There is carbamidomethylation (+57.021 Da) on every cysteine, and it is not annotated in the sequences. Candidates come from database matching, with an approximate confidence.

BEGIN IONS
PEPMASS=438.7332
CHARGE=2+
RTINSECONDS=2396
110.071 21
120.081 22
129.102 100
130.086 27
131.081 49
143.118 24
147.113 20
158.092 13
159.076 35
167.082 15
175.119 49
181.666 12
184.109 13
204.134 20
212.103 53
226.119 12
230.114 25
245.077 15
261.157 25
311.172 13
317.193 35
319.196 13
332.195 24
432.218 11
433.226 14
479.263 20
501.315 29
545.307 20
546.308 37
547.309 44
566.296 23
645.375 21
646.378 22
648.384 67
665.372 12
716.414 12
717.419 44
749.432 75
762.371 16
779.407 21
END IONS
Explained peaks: y1-H2O at 129.10 | b2 at 212.10 | y1-NH3 at 130.09 | y2 at 261.16 | y3 at 332.20 | y5 at 566.30 | Imm-F at 120.08 | y7 at 779.41 | y4 at 479.26 | y1 at 147.11 | b3 at 311.17 | a2 at 184.11
Best hit: PNVSFANK
Posterior probability: 99%
Formula: C39H61N11O12
Error: +2.0 ppm
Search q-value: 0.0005
From protein: Low molecular weight antigen MTB12 (mtb12, P9WIN7)
Protein positions: 72-79
Specificity: one end was not made by the enzyme
Stretches of unproven order: none

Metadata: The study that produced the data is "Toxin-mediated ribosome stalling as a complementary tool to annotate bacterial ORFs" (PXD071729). Taxonomy: Mycobacterium tuberculosis H37Rv. The digestion used trypsin. Source instrument: Orbitrap Eclipse.